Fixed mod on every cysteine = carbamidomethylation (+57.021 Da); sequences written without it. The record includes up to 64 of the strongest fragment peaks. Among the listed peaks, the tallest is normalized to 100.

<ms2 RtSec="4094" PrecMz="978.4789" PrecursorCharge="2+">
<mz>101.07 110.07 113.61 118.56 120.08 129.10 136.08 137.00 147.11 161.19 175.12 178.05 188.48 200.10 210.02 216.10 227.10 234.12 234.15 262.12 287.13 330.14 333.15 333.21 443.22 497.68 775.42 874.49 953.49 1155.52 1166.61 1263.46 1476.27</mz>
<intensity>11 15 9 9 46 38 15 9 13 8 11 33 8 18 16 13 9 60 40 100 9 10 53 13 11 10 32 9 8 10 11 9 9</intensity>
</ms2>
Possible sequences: {"NFAQSNQYQVVDDIVSK via the M+1 peak": "85%"}
Mods: none; Chemical formula: C85H131N23O30; Cleavages seen: 7 of 16; Source protein: Protein DBF4 homolog A (DBF4, Q9UBU7); Location: 317-333; Organism: Homo sapiens
Identified fragments: y1+ at 147.11; y2+ at 234.15; y3+ at 333.21; y7+ at 775.42; y8+ at 874.49; b2+ at 262.12; b3+ at 333.15; y1-H2O+ at 129.10; a2+ at 234.12; AQ internal at 200.10; QS internal at 216.10; AQS internal at 287.13; QSN internal at 330.14; VDDI internal at 443.22; Q immonium at 101.07; F immonium at 120.08; Y immonium at 136.08

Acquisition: The origin of the sample is Homo sapiens. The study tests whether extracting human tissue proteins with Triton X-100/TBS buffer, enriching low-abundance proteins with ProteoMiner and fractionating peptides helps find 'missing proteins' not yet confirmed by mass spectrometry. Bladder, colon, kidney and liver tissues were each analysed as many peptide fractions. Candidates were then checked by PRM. Experimental condition: material: colon tissue; method: LC-MS/MS, Q Exactive HF. Cleavage enzyme: trypsin. MS2 fragmentation method: HCD.